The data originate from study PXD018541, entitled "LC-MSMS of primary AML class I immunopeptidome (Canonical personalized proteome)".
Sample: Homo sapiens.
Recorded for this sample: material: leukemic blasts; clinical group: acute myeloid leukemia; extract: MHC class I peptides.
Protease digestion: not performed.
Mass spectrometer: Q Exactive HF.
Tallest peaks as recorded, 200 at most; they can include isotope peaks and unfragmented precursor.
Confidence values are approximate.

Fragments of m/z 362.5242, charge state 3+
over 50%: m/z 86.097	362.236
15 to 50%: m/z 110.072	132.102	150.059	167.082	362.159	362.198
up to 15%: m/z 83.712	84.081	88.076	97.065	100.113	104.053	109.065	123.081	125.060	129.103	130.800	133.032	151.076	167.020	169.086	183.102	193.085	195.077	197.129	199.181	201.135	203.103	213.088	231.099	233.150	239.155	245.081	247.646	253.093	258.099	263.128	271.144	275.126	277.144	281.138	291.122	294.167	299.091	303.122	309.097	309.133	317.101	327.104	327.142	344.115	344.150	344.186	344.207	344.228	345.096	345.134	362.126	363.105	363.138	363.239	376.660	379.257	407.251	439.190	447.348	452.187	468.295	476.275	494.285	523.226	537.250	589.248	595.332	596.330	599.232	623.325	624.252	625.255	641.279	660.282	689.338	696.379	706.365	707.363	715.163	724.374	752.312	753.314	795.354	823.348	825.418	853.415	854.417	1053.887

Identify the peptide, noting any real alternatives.
  RHISETETL [0.99]

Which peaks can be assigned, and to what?
86.10  immonium L/I
110.07  immonium H
132.10  y1
233.15  y2
247.65  b4^2+
277.14  b2-NH3
294.17  b2
379.26  a3
407.25  b3
476.28  b4-H2O
494.29  b4
595.33  a5
596.33  a5 isotope
623.33  b5
696.38  a6
706.37  b6-H2O
707.36  b6-H2O isotope
724.37  b6
825.42  a7
853.42  b7
854.42  b7 isotope